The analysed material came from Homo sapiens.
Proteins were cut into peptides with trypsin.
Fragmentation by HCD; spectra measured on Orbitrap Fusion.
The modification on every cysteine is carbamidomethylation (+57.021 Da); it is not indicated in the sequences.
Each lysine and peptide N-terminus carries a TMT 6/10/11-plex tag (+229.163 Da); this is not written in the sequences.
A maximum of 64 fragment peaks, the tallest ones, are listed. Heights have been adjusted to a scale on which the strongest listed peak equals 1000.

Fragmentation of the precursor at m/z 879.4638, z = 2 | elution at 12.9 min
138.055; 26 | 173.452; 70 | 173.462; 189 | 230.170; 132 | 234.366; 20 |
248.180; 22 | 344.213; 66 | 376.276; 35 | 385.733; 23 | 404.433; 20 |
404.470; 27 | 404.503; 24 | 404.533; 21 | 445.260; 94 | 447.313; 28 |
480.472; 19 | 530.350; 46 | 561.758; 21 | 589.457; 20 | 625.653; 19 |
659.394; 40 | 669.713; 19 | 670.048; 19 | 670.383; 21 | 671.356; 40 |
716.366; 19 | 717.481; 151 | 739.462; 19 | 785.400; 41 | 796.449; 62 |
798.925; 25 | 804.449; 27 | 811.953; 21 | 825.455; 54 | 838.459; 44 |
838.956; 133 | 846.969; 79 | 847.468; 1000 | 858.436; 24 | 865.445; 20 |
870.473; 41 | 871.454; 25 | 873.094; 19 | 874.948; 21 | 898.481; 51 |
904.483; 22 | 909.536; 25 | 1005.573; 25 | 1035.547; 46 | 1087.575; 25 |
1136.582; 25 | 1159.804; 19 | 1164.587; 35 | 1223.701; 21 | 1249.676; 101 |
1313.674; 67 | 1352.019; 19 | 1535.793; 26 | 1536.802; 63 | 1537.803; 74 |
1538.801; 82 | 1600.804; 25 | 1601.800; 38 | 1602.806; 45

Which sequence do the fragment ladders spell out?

The precursor appears at m/z 879.4638 with charge 2+; its neutral mass is 1756.913 Da.

y series | from C-terminus | start H2O + H+ (19.018):
y1 376.276: +357.258 = K(+229.16)
y2 447.313: +71.037 = A
y 1087.575: +640.262 = a stretch that the mass alone does not identify
y 1313.674: +226.099 = tentatively E + P, order unknown
How far from the last y ion to MH+? 444.25 = tentatively N + T, or Q + S, after taking off the terminal +229.16, order unknown

b series, N-terminal end first, starting from the mass of a proton (1.007):
b1 344.213: +343.206 = N with the terminal +229.16
b2 445.260: +101.047 = T
b4 671.356: +226.096 = tentatively E + P, order unknown
b5 785.400: +114.044 = N
b6 898.481: +113.081 = L/I
b7 1035.547: +137.066 = H
b8 1164.587: +129.040 = E
From the last b ion up to MH+ less water: 575.32 = a stretch that the mass alone does not identify

The complement of y 447.313 lies 147.03 from b 1164.587: M(+15.99)

Result: NT[gap 226.096]NLHEM(ox)AK, incomplete where a mass is shown. Any L could be I.

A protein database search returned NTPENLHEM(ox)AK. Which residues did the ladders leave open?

Gap 226.096 -> PE (226.095)
The peptide's calculated mass is 1756.918 Da.

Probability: 0.99
Peak assignments:
tag ion: 230.170
b1: 344.213
y1: 376.276
b2: 445.260
y2: 447.313
y3-CH4SO: 530.350
y4-CH4SO: 659.394
b4: 671.356
b5: 785.400
y5-CH4SO: 796.449
prec-CH4SO^2: 847.468
b6: 898.481
y6-CH4SO: 909.536
b7: 1035.547
y7: 1087.575
a8: 1136.582
b8: 1164.587
y9-CH4SO: 1249.676
y9: 1313.674